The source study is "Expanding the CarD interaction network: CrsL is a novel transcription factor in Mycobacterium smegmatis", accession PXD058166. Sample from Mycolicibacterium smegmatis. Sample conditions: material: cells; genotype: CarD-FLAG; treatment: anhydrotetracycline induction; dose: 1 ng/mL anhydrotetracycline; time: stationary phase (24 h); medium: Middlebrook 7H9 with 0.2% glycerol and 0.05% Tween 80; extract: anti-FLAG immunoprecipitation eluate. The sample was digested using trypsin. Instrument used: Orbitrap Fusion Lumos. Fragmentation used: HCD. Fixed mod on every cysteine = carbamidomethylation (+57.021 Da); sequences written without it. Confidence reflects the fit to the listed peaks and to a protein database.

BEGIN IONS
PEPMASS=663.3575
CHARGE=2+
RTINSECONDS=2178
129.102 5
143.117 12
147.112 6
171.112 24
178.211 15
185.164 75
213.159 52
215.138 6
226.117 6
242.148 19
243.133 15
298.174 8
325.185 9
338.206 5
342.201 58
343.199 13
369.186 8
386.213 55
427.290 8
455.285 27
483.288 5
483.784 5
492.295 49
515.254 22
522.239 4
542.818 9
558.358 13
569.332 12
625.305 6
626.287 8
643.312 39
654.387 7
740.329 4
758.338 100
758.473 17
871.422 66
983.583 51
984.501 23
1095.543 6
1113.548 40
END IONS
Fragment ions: y7 (758.338), a2 (185.164), y8 (871.422), b3 (342.201), y4 (386.213), b2 (213.159), y10 (1113.548), y6 (643.312), b4 (455.285), y9 (984.501), y5 (515.254), internal EL (243.133), y6-NH3 (626.287), y4-NH3 (369.186), a4 (427.290), internal EL-CO (215.138), y10-H2O (1095.543), y6-H2O (625.305), y7-H2O (740.329)
Proposed peptides:
  LVELIDQEPGGR	confident
Modifications: none; Molecular formula: C57H96N16O20; Monoisotopic mass: 1324.6987 Da; Mass error: +1.3 ppm; Intensity explained: 68%; Bond coverage: 7 of 11; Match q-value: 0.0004
Another precursor seems to contribute: VAATPQTVGQILK, 2+, precursor 663.39. Ions: y1 (147.112), b2 (171.112), b3 (242.148), y5 (558.358), y7 (758.473), y9 (983.583)